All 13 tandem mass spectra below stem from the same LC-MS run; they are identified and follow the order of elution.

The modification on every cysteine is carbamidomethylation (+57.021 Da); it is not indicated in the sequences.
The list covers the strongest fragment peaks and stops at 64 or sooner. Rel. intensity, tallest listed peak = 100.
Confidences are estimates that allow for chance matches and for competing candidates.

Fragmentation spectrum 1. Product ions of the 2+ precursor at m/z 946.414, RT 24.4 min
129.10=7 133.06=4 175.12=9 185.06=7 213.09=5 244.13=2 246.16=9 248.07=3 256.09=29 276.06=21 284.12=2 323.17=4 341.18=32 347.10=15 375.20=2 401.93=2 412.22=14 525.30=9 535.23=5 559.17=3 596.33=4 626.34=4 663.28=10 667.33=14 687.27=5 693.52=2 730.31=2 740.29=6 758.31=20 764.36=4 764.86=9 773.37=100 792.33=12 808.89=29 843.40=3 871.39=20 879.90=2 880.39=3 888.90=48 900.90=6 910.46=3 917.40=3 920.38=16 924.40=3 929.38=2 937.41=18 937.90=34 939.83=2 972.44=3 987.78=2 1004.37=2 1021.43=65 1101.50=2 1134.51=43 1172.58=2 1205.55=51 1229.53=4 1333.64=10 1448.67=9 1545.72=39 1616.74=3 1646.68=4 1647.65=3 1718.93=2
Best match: DCAPDKAITQEQCEAR, 99%
Labelled peaks: y13^2 773.37, y8 1021.43, y10 1205.55, y15^2 888.90, y9 1134.51, y13 1545.72, parent-NH3^2 937.90, internal PDK 341.18, y14^2 808.89, b2 276.06, b7 758.31, b8 871.39, parent-H2O^2 937.41, y7 920.38, b3 347.10, y11^2 667.33, internal APDK 412.22, y6 792.33, y11 1333.64, y5 663.28, internal PDKAI 525.30, y2 246.16, y1 175.12, y12 1448.67, y13-NH3^2 764.86, b7-H2O 740.29, internal PD 213.09, y4 535.23, y13-H2O^2 764.36, internal PDKAIT 626.34, b11 1229.53, b14 1646.68, a8 843.40, b9 972.44, y15-NH3^2 880.39, a2 248.07, a7 730.31, internal APD 284.12, y15-H2O^2 879.90, y3 375.20, internal DK 244.13

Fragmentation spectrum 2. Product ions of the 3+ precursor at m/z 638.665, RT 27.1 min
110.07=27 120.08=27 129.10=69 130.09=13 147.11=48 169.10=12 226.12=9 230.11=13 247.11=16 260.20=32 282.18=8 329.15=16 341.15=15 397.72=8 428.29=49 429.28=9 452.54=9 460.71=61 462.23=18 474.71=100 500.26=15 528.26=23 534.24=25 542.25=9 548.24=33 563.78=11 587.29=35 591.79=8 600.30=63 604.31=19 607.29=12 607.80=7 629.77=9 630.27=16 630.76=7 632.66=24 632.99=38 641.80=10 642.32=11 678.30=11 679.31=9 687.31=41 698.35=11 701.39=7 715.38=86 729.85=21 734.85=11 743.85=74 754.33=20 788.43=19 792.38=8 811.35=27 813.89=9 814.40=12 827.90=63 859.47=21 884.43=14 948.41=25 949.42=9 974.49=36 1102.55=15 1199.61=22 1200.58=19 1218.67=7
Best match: RSQQSKPQDASCLPALK, 99%
Labelled peaks: b6 715.38, b13^2 743.85, y1-H2O 129.10, b15^2 827.90, y11^2 600.30, y4 428.29, y1 147.11, b12^2 687.31, parent-NH3^3 632.99, y9 974.49, b5 587.29, y2 260.20, parent-H2O^3 632.66, b9^2 528.26, y11 1199.61, y8 859.47, y7 788.43, b8-NH3^2 462.23, internal PQD 341.15, y10 1102.55, b4 500.26, y1-NH3 130.09, internal PA 169.10, b11^2 607.29, b13-H2O^2 734.85, b10^2 563.78, b6-NH3 698.35, internal PQ 226.12, b14^2 792.38, b7-H2O^2 397.72, internal LPA 282.18, y11-NH3^2 591.79

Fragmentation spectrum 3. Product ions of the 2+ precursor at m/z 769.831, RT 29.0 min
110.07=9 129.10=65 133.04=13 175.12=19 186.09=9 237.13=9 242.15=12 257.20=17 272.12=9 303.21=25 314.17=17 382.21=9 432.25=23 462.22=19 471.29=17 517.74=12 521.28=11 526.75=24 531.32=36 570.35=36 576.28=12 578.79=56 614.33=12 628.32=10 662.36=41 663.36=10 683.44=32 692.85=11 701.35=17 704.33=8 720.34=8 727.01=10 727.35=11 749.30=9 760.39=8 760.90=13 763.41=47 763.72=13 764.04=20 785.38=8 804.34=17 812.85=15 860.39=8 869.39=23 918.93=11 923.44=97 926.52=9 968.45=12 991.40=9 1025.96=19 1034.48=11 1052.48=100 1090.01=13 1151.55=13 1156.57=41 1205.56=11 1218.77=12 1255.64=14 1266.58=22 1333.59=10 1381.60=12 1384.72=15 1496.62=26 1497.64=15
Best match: [Acetyl]-DDDVECTMVEKR, 90%
Labelled peaks: y8 1052.48, y7 923.44, y6 763.41, y5 662.36, y4 531.32, y2 303.21, y8^2 526.75, y3 432.25, y10 1266.58, y7^2 462.22, y1 175.12, immonium C(cam) 133.04, y9 1151.55, y8-H2O^2 517.74, y11 1381.60, y9^2 576.28, y8-H2O 1034.48, y6^2 382.21

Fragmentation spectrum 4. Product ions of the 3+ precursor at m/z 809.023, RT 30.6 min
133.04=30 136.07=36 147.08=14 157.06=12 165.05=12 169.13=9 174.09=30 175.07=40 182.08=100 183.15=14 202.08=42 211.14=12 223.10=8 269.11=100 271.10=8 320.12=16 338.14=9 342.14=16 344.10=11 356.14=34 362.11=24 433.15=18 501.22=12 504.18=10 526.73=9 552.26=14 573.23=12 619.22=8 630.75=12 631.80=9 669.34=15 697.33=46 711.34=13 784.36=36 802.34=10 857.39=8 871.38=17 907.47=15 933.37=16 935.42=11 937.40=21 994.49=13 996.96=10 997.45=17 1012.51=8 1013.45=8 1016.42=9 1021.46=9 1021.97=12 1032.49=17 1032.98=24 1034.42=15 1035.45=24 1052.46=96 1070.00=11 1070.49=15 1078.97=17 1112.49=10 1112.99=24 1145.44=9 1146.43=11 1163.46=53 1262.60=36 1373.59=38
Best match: NSCAADDKATEPLPKDCPVSSY, 99%
Labelled peaks: y1 182.08, y2 269.11, y9 1052.46, b11 1163.46, internal PKDCPV 697.33, b2 202.08, internal SS 175.07, b13 1373.59, y11 1262.60, immonium Y 136.07, y3 356.14, immonium C(cam) 133.04, a2 174.09, y20^2+i 1112.99, y19^2+i 1032.98, b3 362.11, b19^2 1035.45, b17^2 937.40, b4 433.15, b20^2 1078.97, y19^2 1032.49, b9 933.37, b10 1034.42, internal PL-CO 183.15, internal SS-CO 147.08, y5 552.26, internal PLPKDC 711.34, internal SS-H2O 157.06, internal PL 211.14, b12^2 630.75, b11-H2O^2 573.23, b11-NH3 1146.43, b3-H2O 344.10, y18^2 996.96, y20^2 1112.49, b5 504.18, y9^2 526.73, y11^2 631.80, y3-H2O 338.14, b11-H2O 1145.44, b6 619.22, b16^2 857.39

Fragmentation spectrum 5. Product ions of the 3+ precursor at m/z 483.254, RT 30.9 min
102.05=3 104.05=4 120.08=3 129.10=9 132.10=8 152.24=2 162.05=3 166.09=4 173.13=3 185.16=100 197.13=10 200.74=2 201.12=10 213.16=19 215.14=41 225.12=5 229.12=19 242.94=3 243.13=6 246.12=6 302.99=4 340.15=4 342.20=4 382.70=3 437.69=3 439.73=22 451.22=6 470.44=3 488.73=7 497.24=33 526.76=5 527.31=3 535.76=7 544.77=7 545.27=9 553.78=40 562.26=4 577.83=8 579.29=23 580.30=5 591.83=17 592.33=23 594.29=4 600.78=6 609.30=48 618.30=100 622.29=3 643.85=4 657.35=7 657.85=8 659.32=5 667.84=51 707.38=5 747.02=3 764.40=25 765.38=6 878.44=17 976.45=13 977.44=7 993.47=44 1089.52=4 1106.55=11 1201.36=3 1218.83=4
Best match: LVEIDNGKQREF, 99%
Labelled peaks: a2 185.16, y10^2 618.30, y11^2 667.84, y10-H2O^2 609.30, y8 993.47, internal EI-CO 215.14, y9^2 553.78, y8^2 497.24, y6 764.40, y4 579.29, y7^2 439.73, internal VE 229.12, b2 213.16, y7 878.44, y8-NH3 976.45, y9 1106.55, internal VE-CO 201.12, y9-NH3^2 545.27, y9-H2O^2 544.77, y8-NH3^2 488.73, internal EI 243.13, y3 451.22, y11-NH3^2 659.32, internal EI-H2O 225.12, y5 707.38, y9-NH3 1089.52, y1 166.09, b3 342.20, immonium F 120.08, immonium E 102.05

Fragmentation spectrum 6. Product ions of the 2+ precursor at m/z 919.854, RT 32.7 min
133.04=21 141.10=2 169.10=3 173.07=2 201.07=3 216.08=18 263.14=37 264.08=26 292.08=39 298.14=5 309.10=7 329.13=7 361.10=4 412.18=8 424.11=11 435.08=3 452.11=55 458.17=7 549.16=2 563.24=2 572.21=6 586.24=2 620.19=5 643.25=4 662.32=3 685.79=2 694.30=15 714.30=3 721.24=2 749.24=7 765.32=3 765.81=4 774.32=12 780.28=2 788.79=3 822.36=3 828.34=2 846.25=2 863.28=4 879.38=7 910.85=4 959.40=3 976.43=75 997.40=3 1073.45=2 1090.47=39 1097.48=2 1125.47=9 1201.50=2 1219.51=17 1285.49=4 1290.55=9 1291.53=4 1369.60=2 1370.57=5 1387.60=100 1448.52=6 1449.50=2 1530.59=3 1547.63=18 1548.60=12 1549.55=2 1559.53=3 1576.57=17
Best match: CMCPAENPGCRDQPF, 99%
Labelled peaks: y12 1387.60, y8 976.43, b3 452.11, y9 1090.47, b2 292.08, y2 263.14, a2 264.08, a1 133.04, y13 1547.63, y10 1219.51, b13 1576.57, y12^2 694.30, y13^2 774.32, a3 424.11, y11 1290.55, internal PAEN 412.18, internal CPAE 458.17, b6 749.24, internal CPA 329.13, y7 879.38, b12 1448.52, b5 620.19, internal PAE 298.14, y12-NH3 1370.57, b7 863.28, y13-NH3^2 765.81, parent-H2O^2 910.85, y5 662.32, internal PGCRDQ 714.30, b13^2 788.79, y6 822.36, internal PA 169.10, y13-NH3 1530.59, y13-H2O^2 765.32, b13-NH3 1559.53, y8-NH3 959.40, b7-NH3 846.25, y12-H2O 1369.60, y10-H2O 1201.50, a6 721.24, y12-NH3^2 685.79, b13-NH3^2 780.28, internal PGCRD 586.24, b4 549.16, internal PA-CO 141.10

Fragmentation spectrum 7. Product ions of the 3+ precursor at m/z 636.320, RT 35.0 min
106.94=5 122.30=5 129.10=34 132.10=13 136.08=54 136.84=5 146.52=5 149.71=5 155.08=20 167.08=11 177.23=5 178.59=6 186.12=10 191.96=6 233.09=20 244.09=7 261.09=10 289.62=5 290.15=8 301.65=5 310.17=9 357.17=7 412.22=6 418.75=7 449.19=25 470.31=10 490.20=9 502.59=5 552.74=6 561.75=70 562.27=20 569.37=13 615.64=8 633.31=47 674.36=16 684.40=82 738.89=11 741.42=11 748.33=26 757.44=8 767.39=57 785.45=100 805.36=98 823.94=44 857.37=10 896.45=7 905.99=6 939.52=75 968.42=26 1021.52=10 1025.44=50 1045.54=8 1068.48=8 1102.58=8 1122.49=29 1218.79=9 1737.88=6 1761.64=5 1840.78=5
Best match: RLTVVDTPGYGDAINCR, 99%
Labelled peaks: b7 785.45, y7 805.36, b6 684.40, b9 939.52, y10^2 561.75, immonium Y 136.08, y9 1025.44, y5 633.31, y10 1122.49, y6 748.33, y8 968.42, y3 449.19, internal PG 155.08, y4 562.27, b5 569.37, b3^2 186.12, b4 470.31, b10 1102.58, internal GDAI 357.17, y10-H2O^2 552.74

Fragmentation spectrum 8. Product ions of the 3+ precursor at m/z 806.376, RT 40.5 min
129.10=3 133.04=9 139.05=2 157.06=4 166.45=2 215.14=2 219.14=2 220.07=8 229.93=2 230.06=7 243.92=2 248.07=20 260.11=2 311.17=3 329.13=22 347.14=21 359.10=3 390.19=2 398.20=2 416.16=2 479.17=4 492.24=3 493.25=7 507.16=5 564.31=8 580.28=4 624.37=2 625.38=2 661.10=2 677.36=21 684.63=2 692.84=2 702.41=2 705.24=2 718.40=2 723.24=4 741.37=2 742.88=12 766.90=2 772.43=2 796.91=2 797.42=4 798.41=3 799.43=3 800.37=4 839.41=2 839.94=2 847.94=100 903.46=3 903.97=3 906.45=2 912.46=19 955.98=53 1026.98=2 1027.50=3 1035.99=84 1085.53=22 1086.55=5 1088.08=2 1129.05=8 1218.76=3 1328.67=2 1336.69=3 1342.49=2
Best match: CSVCSEPIMPEPGRDETVRVV, 99%
Labelled peaks: y15^2 847.94, y18^2 1035.99, y17^2 955.98, y19^2 1085.53, b3-H2O 329.13, y12^2 677.36, b3 347.14, b2 248.07, y16^2 912.46, y13^2 742.88, a1 133.04, a2 220.07, y20^2 1129.05, y10^2 564.31, b2-H2O 230.06, b4 507.16, parent-H2O^3 800.37, b6 723.24, a4 479.17, y16-H2O^2 903.46, y12-NH3 1336.69, y6 702.41, internal VC 260.11

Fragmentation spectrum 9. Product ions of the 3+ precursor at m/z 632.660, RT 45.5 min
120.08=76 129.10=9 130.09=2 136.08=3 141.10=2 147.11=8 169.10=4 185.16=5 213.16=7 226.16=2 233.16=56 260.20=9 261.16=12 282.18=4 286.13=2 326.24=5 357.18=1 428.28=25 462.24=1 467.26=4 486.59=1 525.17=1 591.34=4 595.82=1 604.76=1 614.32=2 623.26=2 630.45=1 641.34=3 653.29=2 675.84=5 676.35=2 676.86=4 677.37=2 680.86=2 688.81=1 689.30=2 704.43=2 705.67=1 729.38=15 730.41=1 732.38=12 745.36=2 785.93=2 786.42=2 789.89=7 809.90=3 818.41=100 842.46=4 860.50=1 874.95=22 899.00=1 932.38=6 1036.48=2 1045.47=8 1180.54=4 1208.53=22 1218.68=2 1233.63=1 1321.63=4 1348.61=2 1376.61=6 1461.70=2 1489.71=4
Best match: FLGDLCSRQDLYPALK, 99%
Labelled peaks: y14^2 818.41, immonium F 120.08, a2 233.16, y4 428.28, y15^2 874.95, y12^2 732.38, b2 261.16, y1-H2O 129.10, y2 260.20, y1 147.11, y13^2 789.89, y11^2 675.84, y5 591.34, internal PAL 282.18, internal PA 169.10, immonium Y 136.08, y6 704.43, y1-NH3 130.09, internal PA-CO 141.10, y10^2 595.82

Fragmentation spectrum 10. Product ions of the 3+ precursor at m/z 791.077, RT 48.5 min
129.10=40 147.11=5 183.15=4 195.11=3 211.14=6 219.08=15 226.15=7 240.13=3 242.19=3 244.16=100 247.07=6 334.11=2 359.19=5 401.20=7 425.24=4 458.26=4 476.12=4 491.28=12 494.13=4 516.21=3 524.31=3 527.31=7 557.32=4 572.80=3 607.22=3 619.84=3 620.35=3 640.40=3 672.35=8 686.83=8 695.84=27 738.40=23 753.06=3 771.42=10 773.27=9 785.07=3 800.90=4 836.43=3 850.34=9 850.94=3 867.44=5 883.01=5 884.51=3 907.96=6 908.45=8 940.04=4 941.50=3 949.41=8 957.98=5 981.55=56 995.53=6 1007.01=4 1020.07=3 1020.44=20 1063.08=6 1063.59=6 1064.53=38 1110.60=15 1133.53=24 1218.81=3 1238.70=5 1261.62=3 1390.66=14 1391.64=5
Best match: DMSCIKDVAIKEPLVDVVDPK, 99%
Labelled peaks: y2 244.16, y9 981.55, y1-H2O 129.10, b19^2 1064.53, b12^2 695.84, b10 1133.53, b9 1020.44, y10 1110.60, a2 219.08, b12 1390.66, y9^2 491.28, y7 771.42, b7 850.34, b8 949.41, b12-H2O^2 686.83, y6 672.35, y2-H2O 226.15, b16^2 907.96, y19^2 1063.08, internal PL 211.14, b2 247.07, y11 1238.70, y1 147.11, y16^2 883.01, y3 359.19, b4 494.13, internal PLVD 425.24, y4 458.26, y5 557.32, b18^2 1007.01, b4-H2O 476.12, b14^2 800.90, internal PL-CO 183.15, b5 607.22, parent-H2O^3 785.07, y8 884.51, b11 1261.62, y11^2 619.84, internal IK 242.19, b3 334.11

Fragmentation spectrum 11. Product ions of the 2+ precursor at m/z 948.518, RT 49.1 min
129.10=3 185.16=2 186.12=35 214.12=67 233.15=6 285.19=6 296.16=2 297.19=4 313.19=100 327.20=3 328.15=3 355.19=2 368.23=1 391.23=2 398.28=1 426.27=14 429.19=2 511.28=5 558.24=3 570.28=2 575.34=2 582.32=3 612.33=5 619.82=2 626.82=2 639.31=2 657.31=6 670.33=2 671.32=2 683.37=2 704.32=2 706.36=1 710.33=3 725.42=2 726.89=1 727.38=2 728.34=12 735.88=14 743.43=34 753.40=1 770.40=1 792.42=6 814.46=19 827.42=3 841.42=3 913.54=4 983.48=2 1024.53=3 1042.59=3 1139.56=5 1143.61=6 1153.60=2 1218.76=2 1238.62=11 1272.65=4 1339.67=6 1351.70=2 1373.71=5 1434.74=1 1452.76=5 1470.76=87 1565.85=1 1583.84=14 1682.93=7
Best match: NVVLPTETEVAPAKDVTL, 99%
Labelled peaks: b3 313.19, y14 1470.76, b2 214.12, a2 186.12, y7 743.43, y8 814.46, y15 1583.84, b4 426.27, y14^2 735.88, y15^2 792.42, a3 285.19, internal PTETEV 657.31, y11 1143.61, y2 233.15, y13 1373.71, y14-H2O 1452.76, internal PAKDVT 612.33, internal PAKDV 511.28, y9 913.54, internal PAK 297.19, y12 1272.65, internal PTETE 558.24, internal PTE 328.15, y5 575.34, internal PTET 429.19, y7-H2O 725.42, b3-NH3 296.16, b11 1153.60, y15-H2O 1565.85, internal APAK 368.23, b7 753.40

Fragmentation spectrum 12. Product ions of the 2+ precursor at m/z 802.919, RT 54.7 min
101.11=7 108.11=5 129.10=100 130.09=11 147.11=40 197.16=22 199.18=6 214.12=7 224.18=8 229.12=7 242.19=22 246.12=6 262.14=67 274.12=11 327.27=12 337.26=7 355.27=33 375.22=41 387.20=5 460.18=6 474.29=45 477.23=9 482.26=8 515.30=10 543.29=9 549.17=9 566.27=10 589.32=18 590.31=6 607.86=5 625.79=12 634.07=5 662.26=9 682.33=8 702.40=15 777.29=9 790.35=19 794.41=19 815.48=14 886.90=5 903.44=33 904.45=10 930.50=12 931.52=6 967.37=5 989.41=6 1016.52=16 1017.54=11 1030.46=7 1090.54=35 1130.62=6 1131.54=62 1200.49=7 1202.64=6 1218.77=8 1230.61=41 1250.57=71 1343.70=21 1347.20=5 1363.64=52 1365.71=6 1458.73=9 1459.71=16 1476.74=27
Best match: KLICCDILDVLDK, 99%
Labelled peaks: y1-H2O 129.10, y10 1250.57, y2 262.14, b9 1131.54, y11 1363.64, y4 474.29, b10 1230.61, y3 375.22, y1 147.11, y9 1090.54, b7 903.44, b3 355.27, y12 1476.74, b2 242.19, b11 1343.70, b6 790.35, parent-NH3^2 794.41, y5 589.32, y12-NH3 1459.71, b8 1016.52, y6 702.40, y7 815.48, y10^2 625.79, y8 930.50, a3 327.27, internal IC 274.12, y1-NH3 130.09, b9^2 566.27, b4 515.30, internal ICCD 549.17, b12 1458.73, b2-H2O 224.18, y11^2 682.33, a1 101.11, b3-H2O 337.26, internal DI 229.12, internal IC-CO 246.12, internal LIC 387.20

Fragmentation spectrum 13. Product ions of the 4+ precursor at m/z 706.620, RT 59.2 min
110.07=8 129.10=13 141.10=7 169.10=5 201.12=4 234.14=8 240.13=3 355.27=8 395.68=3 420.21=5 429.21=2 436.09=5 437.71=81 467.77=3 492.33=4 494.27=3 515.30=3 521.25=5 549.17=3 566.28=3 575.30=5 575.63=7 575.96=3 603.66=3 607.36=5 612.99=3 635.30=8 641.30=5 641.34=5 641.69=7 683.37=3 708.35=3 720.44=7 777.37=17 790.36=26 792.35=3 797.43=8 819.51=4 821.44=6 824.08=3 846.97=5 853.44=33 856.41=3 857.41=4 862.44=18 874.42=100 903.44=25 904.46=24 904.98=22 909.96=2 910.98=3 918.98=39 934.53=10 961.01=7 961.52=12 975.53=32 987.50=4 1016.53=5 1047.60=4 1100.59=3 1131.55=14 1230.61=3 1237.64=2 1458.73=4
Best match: KLICCDILDVLDKHLIPAANTGESK, 99%
Labelled peaks: y9 874.42, y9^2 437.71, b15^2 918.98, b14-H2O^2 853.44, b16^2 975.53, b6 790.36, b7 903.44, y17^2 904.46, b14^2 862.44, y8 777.37, b9 1131.55, y1-H2O 129.10, y18^2+i 961.52, b3 355.27, y2 234.14, y15^2 797.43, y6 635.30, immonium H 110.07, y18^2 961.01, b14^3+i 575.63, internal PA-CO 141.10, internal PA 169.10, y16^2 846.97, y4 420.21, y5 521.25, b8 1016.53, internal CCD 436.09, b14^3 575.30, y10 987.50, internal KHLI 492.33, y9-H2O+i 857.41, b12 1458.73, y9-H2O 856.41, b15^3 612.99, y11 1100.59, internal LDKH 494.27, b9^2 566.28, b4 515.30, internal PAA 240.13, b10 1230.61, y13^2 683.37, b6^2 395.68, y9-NH3^2 429.21, y12 1237.64

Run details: The sample analysed here came from Homo sapiens. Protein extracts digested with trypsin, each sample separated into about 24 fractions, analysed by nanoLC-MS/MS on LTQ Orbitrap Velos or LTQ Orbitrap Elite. The data were collected using HCD fragmentation.